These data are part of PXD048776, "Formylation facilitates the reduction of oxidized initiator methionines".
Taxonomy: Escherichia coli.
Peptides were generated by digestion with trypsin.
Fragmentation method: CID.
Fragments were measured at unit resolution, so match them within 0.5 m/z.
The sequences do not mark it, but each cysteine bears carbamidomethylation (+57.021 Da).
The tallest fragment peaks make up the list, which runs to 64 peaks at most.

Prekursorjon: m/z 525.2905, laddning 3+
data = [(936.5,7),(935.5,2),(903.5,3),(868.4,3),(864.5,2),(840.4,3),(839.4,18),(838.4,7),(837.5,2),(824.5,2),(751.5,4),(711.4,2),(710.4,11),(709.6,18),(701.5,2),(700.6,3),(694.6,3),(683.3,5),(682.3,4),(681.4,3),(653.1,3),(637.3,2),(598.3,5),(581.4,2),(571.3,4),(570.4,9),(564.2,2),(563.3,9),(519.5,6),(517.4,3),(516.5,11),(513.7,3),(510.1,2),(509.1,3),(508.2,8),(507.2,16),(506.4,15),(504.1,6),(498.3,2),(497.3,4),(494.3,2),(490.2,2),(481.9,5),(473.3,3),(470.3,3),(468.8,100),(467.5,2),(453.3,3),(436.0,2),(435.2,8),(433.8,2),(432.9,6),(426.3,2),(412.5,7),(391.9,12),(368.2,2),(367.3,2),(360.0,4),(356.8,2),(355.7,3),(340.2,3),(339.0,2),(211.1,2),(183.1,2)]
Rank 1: GVLRPLDLM[+15.9949]QPYR - 0.99
Elemental formula: C70H116N20O19S
Precursor error: +3.2 ppm
Bonds covered: 6 of 12
Protein match: UPF0246 protein YaaA (yaaA, Q8XA76)
Protein positions: 116-128
Matched peaks: 435.2 y3 +PYR, 563.3 y4 +Q, 709.6 y11++, 426.3 b4, 751.5 b7 +PLD, 864.5 b8 +L, 432.9 b8++, 570.4 b10++ +M[+15.9949]Q, 436.0 y3 M+1, 564.2 y4 M+1